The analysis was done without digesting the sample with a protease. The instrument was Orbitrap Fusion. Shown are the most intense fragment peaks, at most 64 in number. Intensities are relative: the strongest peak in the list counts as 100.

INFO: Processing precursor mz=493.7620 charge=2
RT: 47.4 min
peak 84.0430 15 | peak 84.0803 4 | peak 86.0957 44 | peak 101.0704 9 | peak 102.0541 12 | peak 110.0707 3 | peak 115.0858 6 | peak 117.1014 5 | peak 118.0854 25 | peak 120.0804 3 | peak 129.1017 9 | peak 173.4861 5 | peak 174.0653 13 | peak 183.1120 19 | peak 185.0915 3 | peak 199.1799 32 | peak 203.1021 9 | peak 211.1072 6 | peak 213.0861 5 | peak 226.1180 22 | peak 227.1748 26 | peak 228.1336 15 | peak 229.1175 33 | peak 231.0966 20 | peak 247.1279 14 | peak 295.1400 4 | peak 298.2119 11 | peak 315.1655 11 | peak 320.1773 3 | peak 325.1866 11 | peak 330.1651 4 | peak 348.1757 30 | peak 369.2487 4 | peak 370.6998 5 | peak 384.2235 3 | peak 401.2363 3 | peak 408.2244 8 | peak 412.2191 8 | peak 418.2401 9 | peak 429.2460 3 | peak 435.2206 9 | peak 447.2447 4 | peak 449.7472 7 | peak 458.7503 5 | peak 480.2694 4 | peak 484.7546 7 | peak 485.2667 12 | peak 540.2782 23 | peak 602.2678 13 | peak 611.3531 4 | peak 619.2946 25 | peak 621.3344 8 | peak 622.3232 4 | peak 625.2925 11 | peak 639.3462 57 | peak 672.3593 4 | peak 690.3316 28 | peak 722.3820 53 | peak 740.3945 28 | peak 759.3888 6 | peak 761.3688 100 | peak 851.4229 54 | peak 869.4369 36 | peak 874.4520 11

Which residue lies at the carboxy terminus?
Valine [V].

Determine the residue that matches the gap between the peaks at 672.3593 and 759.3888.
The gap equals 87.0295 and corresponds to serine (S), which has a residue mass of 87.0320.

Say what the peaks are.
y1 +V (118.0854) | y2 +E (247.1279) | y3 +T (348.1757) | y4 +V (447.2447) | y6 +PQ (672.3593) | y7 +S (759.3888) | b2 +VQ (228.1336) | b3 +S (315.1655) | b4 +P (412.2191) | b5 +Q (540.2782) | b6 +V (639.3462) | b7 +T (740.3945) | b8 +E (869.4369) | y2-H2O (229.1175) | y3-H2O (330.1651) | b2-NH3 (211.1072) | b6-H2O (621.3344) | b6-NH3 (622.3232) | b7-H2O (722.3820) | b8-H2O (851.4229) | a4 (384.2235) | a6 (611.3531) | precursor-H2O(2+) (484.7546) | internal SP (185.0915) | internal TE-CO (203.1021) | internal TE-H2O (213.0861) | internal PQ (226.1180) | internal TE (231.0966) | internal PQV (325.1866) | immonium E-H2O (84.0430) | immonium Q (101.0704) | immonium E (102.0541)

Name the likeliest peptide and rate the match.
VQSPQVTEV
Certainty: 99%

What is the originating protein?
MAP7 domain-containing protein 1 (MAP7D1, Q3KQU3), residues 832 to 840.

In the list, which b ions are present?
b2, b3, b4, b5, b6, b7 and b8.